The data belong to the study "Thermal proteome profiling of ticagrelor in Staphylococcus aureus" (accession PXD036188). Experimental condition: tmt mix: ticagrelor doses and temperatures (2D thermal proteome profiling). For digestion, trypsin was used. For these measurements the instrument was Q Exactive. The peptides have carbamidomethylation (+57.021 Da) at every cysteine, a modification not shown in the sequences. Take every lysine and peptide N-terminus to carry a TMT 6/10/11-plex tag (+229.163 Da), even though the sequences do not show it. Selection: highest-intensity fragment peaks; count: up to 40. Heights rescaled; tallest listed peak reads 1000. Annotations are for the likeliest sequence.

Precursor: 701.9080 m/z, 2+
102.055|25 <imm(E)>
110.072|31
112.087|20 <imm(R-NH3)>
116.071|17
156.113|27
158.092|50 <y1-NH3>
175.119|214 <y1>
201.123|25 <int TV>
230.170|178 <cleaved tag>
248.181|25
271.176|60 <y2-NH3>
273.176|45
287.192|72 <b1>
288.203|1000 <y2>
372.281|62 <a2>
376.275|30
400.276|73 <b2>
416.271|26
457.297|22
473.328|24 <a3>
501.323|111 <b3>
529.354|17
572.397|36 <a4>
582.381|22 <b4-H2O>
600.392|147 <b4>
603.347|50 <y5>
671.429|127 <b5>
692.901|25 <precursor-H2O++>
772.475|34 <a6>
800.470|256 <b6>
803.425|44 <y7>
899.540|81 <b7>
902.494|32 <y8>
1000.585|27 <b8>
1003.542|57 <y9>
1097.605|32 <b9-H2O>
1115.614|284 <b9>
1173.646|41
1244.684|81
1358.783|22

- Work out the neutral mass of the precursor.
  Computed: 1401.801 Da. Method: (m/z − 1.00728) × 2.

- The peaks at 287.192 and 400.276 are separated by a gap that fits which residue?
  Gap of 113.084 observed, consistent with residue mass 113.084 for leucine or isoleucine (L/I).

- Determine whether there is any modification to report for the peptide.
  None.

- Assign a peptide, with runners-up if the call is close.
  GLTVAEVTDLR (prob. 99%)

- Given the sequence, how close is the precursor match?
  m/z (calc) = 701.9088; error = -1.1 ppm.

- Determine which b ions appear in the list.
  b1, b2, b3, b4, b5, b6, b7, b8 and b9.

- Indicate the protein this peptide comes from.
  Large ribosomal subunit protein uL10 (rplJ, P66048), residues 32 to 42.